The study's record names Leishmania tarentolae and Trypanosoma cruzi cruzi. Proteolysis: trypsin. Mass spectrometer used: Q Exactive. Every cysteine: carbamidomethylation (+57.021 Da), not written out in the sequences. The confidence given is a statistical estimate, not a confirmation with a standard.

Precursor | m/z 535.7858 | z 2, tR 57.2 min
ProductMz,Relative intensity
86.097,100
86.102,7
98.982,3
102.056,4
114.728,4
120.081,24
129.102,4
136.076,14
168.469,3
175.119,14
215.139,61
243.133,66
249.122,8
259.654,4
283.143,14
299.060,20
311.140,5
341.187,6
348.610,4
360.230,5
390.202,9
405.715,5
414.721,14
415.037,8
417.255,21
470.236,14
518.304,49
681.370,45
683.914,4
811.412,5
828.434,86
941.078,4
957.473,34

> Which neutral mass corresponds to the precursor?
(m/z − 1.00728) × 2 = 1069.557 Da.

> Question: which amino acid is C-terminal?
Arginine, symbol R.

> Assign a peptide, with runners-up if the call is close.
IEFYTGGKR, firm

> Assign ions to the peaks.
- imm. L/I, 86.097
- y7+, 828.434
- b2+, 243.133
- a2+, 215.139
- y5+, 518.304
- y6+, 681.370
- y8+, 957.473
- imm. F, 120.081
- y4+, 417.255
- y7++, 414.721
- y1+, 175.119
- int. FY-CO, 283.143
- imm. Y, 136.076
- y8-H2O++, 470.236
- b3+, 390.202
- y6++, 341.187
- y7-NH3+, 811.412
- int. FY, 311.140
- y7-H2O++, 405.715
- y3+, 360.230
- imm. E, 102.056
- y5++, 259.654

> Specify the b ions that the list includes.
b2 and b3.

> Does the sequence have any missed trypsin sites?
1, after K8.

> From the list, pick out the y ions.
y1, y3, y4, y5, y6, y7 and y8.

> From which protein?
oxoglutarate dehydrogenase (succinyl-transferring) (C3747_85g203, A0A2V2WJP5, Trypanosoma cruzi), residues 964 to 972; number of other genes with the same peptide: 3.